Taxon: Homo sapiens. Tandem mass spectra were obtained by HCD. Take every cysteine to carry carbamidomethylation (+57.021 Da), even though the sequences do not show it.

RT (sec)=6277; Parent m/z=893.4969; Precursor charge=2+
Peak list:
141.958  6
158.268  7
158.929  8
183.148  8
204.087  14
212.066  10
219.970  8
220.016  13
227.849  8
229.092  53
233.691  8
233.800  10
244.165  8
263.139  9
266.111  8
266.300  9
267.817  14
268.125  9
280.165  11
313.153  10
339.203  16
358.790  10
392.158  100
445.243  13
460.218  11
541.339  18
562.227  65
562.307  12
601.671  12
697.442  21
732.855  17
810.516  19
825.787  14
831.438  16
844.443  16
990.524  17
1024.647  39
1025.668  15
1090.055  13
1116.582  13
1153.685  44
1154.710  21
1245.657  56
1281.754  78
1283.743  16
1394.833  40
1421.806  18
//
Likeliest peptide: NNYIQETLLRPLQAL - 99%
Mods: none
Chemical formula: C80H132N22O24
Mass error: +0.4 ppm
Bonds covered: 8 of 14
Residues the ladder does not order: T7-L8, P11-L15
Annotation:
- b2-NH3, 212.066
- b2, 229.092
- int PLQ, 339.203
- b3, 392.158
- y5, 541.339
- y6, 697.442
- y7, 810.516
- y9, 1024.647
- y10, 1153.685
- b10, 1245.657
- y11, 1281.754
- y12, 1394.833